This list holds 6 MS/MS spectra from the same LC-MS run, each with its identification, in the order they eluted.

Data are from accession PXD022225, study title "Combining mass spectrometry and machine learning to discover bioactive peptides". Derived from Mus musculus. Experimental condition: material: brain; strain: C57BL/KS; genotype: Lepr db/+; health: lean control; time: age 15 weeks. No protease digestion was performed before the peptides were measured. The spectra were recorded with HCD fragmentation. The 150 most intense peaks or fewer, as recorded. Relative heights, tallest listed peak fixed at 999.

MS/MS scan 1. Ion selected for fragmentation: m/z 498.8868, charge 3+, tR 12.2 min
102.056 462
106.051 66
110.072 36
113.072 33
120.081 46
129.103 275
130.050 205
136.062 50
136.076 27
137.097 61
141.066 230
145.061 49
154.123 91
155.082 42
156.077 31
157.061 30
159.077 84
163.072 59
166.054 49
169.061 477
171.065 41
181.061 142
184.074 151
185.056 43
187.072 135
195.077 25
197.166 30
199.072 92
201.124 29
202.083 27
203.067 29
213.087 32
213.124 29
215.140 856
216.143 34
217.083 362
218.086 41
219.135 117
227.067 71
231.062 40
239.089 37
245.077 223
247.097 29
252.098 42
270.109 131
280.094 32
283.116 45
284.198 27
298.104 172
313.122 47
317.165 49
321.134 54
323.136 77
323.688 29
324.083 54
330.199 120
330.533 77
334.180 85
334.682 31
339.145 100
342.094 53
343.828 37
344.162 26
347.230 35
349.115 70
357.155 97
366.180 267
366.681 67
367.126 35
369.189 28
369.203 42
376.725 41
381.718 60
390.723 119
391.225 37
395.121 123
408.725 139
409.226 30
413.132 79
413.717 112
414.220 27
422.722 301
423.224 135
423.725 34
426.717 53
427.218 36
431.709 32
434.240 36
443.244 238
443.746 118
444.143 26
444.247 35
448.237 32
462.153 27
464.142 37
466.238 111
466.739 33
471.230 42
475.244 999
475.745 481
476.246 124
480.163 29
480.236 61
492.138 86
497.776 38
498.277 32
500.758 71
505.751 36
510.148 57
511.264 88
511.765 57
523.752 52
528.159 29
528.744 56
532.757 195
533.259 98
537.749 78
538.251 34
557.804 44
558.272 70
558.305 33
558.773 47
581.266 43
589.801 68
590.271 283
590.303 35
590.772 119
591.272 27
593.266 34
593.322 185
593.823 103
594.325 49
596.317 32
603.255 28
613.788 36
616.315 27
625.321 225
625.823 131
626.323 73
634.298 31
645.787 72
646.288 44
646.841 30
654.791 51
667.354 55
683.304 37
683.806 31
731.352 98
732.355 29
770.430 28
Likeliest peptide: EGEDDPDRSM[+15.9949]KLS (confidence 99%)
Mass error: +5.5 ppm
Matched intensity: 39%
Cleavages seen: 10 of 12
Taxon: Mus musculus
Fragment ions: 102.056 a1, 106.051 y1, 159.077 a2, 169.061 b2-H2O, 187.072 b2, 201.124 y2-H2O, 219.135 y2, 298.104 b3-H2O, 347.230 y3, 369.189 internal-PDR, 369.203 y6++, 413.132 b4-H2O, 426.717 y7++, 427.218 y7++ M+1, 443.244 y8-CH4SO++, 443.746 y8-CH4SO++ M+1, 444.247 y8-CH4SO++ M+2, 466.238 y8-H2O++, 466.739 y8-H2O++ M+1, 475.244 y8++, 475.745 y8++ M+1, 476.246 y8++ M+2, 500.758 y9-CH4SO++, 523.752 y9-H2O++, 528.159 b5-H2O, 532.757 y9++, 533.259 y9++ M+1, 558.272 y10-CH4SO++, 558.773 y10-CH4SO++ M+1, 581.266 y10-H2O++, 590.271 y10++, 590.772 y10++ M+1, 591.272 y10++ M+2, 603.255 internal-PDRSM[+15.9949], 645.787 y11-H2O++, 646.288 y11-H2O++ M+1, 654.791 y11++, 683.304 y12++, 683.806 y12++ M+1, 731.352 internal-PDRSM[+15.9949]K, 732.355 internal-PDRSM[+15.9949]K M+1

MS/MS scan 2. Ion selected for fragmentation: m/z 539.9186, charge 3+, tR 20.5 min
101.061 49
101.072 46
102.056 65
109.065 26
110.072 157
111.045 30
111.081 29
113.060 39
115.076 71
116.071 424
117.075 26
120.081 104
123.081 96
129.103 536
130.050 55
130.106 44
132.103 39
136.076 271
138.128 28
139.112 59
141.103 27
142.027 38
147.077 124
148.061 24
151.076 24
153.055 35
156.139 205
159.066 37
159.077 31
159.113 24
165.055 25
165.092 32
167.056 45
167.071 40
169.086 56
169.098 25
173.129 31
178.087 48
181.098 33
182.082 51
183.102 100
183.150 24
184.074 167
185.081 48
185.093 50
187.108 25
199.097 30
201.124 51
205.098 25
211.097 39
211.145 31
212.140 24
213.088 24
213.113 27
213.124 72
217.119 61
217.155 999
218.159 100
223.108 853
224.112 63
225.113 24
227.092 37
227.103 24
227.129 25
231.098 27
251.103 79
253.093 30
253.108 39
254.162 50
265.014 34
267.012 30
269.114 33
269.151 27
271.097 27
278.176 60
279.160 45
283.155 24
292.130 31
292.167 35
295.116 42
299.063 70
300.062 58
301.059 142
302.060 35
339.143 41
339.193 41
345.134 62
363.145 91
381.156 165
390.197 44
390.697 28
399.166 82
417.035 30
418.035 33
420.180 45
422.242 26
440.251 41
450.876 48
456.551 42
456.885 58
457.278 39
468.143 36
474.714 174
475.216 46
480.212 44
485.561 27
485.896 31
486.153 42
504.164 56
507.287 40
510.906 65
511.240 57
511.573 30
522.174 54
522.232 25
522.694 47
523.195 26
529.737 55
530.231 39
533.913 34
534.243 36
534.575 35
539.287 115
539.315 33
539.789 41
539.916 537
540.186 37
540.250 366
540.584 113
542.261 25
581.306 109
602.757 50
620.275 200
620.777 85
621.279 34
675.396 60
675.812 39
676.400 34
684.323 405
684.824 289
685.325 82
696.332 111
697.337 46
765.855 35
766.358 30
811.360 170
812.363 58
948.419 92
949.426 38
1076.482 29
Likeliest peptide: SYKYQHDDGRVSY (confidence 99%)
Mass error: +7.4 ppm
Matched intensity: 44%
Cleavages seen: 10 of 12
Taxon: Mus musculus
Fragment ions: 101.072 Q immonium, 110.072 H immonium, 136.076 Y immonium, 181.098 b3-H2O++, 182.082 y1, 223.108 a2, 224.112 a2 M+1, 225.113 a2 M+2, 251.103 b2, 269.114 y2, 381.156 internal-QHD, 456.551 y11+++, 456.885 y11+++ M+1, 474.714 y8++, 475.216 y8++ M+1, 510.906 y12+++, 511.240 y12+++ M+1, 511.573 y12+++ M+2, 529.737 y9-H2O++, 530.231 y9-NH3++, 533.913 prec-H2O+++, 534.243 prec-H2O+++ M+1, 534.575 prec-H2O+++ M+2, 539.916 prec+++, 540.250 prec+++ M+1, 540.584 prec+++ M+2, 542.261 b4, 581.306 y5, 620.275 y10++, 620.777 y10++ M+1, 621.279 y10++ M+2, 675.812 y11-NH3++, 684.323 y11++, 684.824 y11++ M+1, 685.325 y11++ M+2, 696.332 y6, 697.337 y6 M+1, 765.855 y12++, 766.358 y12++ M+1, 811.360 y7, 812.363 y7 M+1, 948.419 y8, 949.426 y8 M+1, 1076.482 y9

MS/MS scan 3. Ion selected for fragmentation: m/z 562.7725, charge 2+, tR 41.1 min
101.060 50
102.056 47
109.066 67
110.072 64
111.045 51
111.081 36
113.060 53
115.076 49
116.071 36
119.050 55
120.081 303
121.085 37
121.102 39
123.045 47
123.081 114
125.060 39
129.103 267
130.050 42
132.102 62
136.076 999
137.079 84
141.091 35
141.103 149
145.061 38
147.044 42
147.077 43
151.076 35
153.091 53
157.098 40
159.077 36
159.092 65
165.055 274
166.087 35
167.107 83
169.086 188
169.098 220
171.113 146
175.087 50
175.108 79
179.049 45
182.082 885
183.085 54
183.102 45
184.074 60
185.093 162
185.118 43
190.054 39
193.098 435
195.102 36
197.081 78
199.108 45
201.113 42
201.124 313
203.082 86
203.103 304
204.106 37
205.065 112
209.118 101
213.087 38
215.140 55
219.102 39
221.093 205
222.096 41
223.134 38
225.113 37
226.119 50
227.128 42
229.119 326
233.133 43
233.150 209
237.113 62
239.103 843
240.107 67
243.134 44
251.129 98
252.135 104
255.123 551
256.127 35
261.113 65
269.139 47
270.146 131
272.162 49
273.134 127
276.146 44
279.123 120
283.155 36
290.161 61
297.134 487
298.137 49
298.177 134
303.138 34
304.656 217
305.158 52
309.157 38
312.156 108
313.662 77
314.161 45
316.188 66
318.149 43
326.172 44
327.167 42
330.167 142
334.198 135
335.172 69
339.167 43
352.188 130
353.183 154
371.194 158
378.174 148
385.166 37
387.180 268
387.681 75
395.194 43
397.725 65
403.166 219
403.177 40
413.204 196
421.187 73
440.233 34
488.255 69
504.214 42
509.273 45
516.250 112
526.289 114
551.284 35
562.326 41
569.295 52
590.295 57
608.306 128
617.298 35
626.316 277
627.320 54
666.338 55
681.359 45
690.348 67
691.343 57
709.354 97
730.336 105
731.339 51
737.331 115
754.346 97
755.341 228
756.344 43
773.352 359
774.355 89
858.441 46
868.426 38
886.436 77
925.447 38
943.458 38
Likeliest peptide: PATTPTGM[+15.9949]IGY (confidence 99%)
Mass error: +7.5 ppm
Matched intensity: 38%
Cleavages seen: 8 of 10
Taxon: Mus musculus
Fragment ions: 136.076 Y immonium, 137.079 Y immonium M+1, 141.103 a2, 169.098 b2, 182.082 y1, 183.085 y1 M+1, 221.093 y2-H2O, 222.096 y2-H2O M+1, 239.103 y2, 240.107 y2 M+1, 252.135 b3-H2O, 270.146 b3, 318.149 internal-GM[+15.9949]I, 352.188 y3, 353.183 b4-H2O, 371.194 b4, 403.166 internal-PTGM[+15.9949], 516.250 internal-PTGM[+15.9949]I, 551.284 b6-H2O, 569.295 b6, 608.306 b7-H2O, 626.316 b7, 627.320 b7 M+1, 690.348 y7-CH4SO, 709.354 b8-CH4SO, 754.346 y7, 755.341 b8-H2O, 756.344 b8-H2O M+1, 773.352 b8, 774.355 b8 M+1, 858.441 a9, 868.426 b9-H2O, 886.436 b9, 925.447 b10-H2O, 943.458 b10

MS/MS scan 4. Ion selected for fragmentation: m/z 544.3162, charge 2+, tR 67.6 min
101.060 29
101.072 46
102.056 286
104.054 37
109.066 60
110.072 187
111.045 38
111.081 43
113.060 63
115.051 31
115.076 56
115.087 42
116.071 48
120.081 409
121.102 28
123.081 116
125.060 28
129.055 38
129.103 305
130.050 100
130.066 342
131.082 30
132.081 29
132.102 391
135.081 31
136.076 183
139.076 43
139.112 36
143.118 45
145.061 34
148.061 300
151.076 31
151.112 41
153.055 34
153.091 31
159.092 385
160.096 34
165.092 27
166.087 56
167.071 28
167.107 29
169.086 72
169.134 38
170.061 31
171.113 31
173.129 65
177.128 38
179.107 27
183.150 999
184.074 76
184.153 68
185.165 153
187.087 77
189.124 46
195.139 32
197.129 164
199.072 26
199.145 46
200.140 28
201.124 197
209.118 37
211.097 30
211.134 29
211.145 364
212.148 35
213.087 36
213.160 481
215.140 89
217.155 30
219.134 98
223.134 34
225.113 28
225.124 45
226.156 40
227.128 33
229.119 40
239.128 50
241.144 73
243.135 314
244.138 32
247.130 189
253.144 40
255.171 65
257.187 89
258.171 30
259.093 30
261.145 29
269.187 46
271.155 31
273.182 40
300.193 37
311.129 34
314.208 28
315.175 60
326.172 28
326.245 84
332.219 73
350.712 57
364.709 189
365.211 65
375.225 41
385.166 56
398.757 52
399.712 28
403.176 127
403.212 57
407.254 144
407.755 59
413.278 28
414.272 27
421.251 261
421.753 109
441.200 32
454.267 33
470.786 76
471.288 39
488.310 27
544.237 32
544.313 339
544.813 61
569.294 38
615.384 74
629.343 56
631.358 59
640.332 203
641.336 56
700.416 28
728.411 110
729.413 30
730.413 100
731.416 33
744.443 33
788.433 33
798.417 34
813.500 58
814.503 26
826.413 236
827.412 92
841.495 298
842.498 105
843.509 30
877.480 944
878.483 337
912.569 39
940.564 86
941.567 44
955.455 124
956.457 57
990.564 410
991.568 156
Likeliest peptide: PLFDRVLVE (confidence 99%)
Mass error: +9.6 ppm
Matched intensity: 50%
Cleavages seen: 8 of 8
Taxon: Mus musculus
Fragment ions: 102.056 E immonium, 120.081 F immonium, 130.050 y1-H2O, 148.061 y1, 183.150 a2, 184.153 a2 M+1, 185.165 internal-VL-CO, 211.145 b2, 212.148 b2 M+1, 213.160 internal-VL, 229.119 y2-H2O, 247.130 y2, 315.175 b5++, 364.709 b6++, 365.211 b6++ M+1, 421.251 b7++, 421.753 b7++ M+1, 470.786 b8++, 471.288 b8++ M+1, 544.313 prec++, 544.813 prec++ M+1, 615.384 y5, 629.343 b5, 700.416 a6, 728.411 b6, 729.413 b6 M+1, 730.413 y6, 731.416 y6 M+1, 813.500 a7, 814.503 a7 M+1, 841.495 b7, 842.498 b7 M+1, 877.480 y7, 878.483 y7 M+1, 912.569 a8, 940.564 b8, 941.567 b8 M+1, 990.564 y8, 991.568 y8 M+1

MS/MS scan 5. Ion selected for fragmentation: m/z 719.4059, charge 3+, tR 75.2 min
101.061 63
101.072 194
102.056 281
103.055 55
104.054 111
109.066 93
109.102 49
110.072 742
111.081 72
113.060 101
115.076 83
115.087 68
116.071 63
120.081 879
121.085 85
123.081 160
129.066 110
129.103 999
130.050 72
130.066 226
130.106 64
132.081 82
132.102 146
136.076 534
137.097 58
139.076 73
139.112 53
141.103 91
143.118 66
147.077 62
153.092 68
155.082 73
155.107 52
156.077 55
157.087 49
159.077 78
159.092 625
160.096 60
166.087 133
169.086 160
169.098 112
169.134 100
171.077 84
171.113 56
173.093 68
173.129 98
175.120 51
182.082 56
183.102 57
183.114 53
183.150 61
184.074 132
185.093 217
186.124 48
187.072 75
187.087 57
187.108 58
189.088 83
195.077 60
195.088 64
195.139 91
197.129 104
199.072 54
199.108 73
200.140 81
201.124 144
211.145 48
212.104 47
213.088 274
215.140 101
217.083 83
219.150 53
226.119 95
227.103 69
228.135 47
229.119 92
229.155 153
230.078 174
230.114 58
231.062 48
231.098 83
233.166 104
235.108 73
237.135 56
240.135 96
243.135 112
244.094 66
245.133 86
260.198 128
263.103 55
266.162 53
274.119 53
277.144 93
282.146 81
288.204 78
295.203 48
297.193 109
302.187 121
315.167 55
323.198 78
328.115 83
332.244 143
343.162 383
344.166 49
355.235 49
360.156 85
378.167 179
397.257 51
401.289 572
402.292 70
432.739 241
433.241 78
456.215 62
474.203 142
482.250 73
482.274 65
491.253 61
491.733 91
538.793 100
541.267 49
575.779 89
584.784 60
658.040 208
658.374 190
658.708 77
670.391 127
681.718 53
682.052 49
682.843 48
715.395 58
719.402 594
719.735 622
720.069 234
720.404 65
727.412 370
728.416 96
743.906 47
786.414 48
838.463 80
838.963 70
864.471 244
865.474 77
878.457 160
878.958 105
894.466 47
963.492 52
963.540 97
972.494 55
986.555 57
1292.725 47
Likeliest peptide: [+42.0106]-AAPAKGENLSLVVHGPGDIRL (confidence 99%)
Mass error: +9.7 ppm
Matched intensity: 37%
Cleavages seen: 13 of 20
Fragment ions: 102.056 E immonium, 110.072 H immonium, 132.102 y1, 185.093 b2, 212.104 internal-GPG, 240.135 internal-APA, 282.146 b3, 288.204 y2, 297.193 internal-PAK, 315.167 internal-KGE, 401.289 y3, 402.292 y3 M+1, 432.739 y8++, 433.241 y8++ M+1, 482.250 b10-H2O++, 482.274 y9++, 491.253 b10++, 538.793 b11-H2O++, 658.040 y19+++, 658.374 y19+++ M+1, 658.708 y19+++ M+2, 670.391 y6, 681.718 y20+++, 682.052 y20+++ M+1, 715.395 b14++, 719.402 prec+++, 719.735 prec+++ M+1, 720.069 prec+++ M+2, 720.404 prec+++ M+3, 727.412 y7, 728.416 y7 M+1, 743.906 b15++, 838.463 y16++, 838.963 y16++ M+1, 864.471 y8, 865.474 y8 M+1, 878.457 b18++, 878.958 b18++ M+1, 894.466 b9, 963.492 b10-H2O, 963.540 y9, 986.555 y19++, 1292.725 b13

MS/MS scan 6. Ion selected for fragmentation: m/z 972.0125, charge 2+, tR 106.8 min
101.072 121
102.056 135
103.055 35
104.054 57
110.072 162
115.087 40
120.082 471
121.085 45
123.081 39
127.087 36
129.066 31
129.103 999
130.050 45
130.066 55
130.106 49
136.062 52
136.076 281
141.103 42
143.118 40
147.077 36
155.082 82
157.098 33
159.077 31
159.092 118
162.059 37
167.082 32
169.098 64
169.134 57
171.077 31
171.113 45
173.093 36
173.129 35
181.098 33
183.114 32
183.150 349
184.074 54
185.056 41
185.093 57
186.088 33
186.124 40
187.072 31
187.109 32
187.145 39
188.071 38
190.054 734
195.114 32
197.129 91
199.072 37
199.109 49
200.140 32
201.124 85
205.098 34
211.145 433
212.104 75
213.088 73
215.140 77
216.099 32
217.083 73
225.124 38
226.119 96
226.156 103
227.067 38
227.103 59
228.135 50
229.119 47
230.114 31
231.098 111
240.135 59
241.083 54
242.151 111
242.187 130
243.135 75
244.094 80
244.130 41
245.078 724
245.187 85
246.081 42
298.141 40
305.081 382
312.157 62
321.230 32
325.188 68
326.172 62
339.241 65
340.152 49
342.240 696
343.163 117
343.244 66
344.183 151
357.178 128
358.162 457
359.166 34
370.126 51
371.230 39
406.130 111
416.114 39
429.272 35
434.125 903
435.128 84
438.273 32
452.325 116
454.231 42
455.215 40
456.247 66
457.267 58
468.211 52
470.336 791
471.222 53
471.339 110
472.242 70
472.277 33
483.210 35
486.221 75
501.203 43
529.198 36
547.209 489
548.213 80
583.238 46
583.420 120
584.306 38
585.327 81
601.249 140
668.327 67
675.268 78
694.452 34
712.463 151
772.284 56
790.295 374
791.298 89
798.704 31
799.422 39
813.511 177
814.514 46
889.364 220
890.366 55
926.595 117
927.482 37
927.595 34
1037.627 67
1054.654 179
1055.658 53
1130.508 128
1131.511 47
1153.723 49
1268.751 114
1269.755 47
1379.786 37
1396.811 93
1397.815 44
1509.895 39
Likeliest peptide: [+42.0106]-M[+15.9949]DELQDVQLTEIKPLL (confidence 99%)
Mass error: +7.0 ppm
Matched intensity: 70%
Cleavages seen: 14 of 15
Taxon: Mus musculus
Fragment ions: 101.072 Q immonium, 102.056 E immonium, 104.054 M immonium, 162.059 a1, 183.150 internal-PL-CO, 187.145 internal-LT-CO, 190.054 b1, 197.129 internal-LT-H2O, 200.140 internal-VQ-CO, 211.145 internal-PL, 213.088 internal-TE-H2O, 215.140 internal-LT, 216.099 internal-QD-CO, 217.083 internal-DE-CO, 225.124 internal-EL-H2O, 226.156 internal-KP, 227.067 internal-DE-H2O, 228.135 internal-VQ, 231.098 internal-TE, 241.083 b2-CH4SO, 242.151 internal-LQ, 242.187 internal-IK, 243.135 internal-EL, 244.094 internal-QD, 245.078 internal-DE, 245.187 y2, 246.081 internal-DE M+1, 305.081 b2, 326.172 internal-LTE-H2O, 339.241 internal-IKP, 340.152 internal-DEL-H2O, 342.240 y3, 343.163 internal-QDV, 343.244 y3 M+1, 344.183 internal-LTE, 357.178 internal-LQD, 358.162 internal-DEL, 359.166 internal-DEL M+1, 370.126 b3-CH4SO, 371.230 internal-EIK, 406.130 a3, 416.114 b3-H2O, 434.125 b3, 435.128 b3 M+1, 452.325 y4-H2O, 456.247 internal-LQDV, 457.267 internal-LTEI, 470.336 y4, 471.222 internal-QDVQ, 471.339 y4 M+1, 472.242 internal-QLTE, 472.277 internal-TEIK, 483.210 b4-CH4SO, 486.221 internal-DELQ, 529.198 b4-H2O, 547.209 b4, 548.213 b4 M+1, 583.420 y5, 675.268 b5, 694.452 y6-H2O, 712.463 y6, 772.284 b6-H2O, 790.295 b6, 791.298 b6 M+1, 813.511 y7, 814.514 y7 M+1, 889.364 b7, 890.366 b7 M+1, 926.595 y8, 927.595 y8 M+1, 1037.627 y9-NH3, 1054.654 y9, 1055.658 y9 M+1, 1130.508 b9, 1131.511 b9 M+1, 1153.723 y10, 1268.751 y11, 1269.755 y11 M+1, 1379.786 y12-NH3, 1396.811 y12, 1397.815 y12 M+1, 1509.895 y13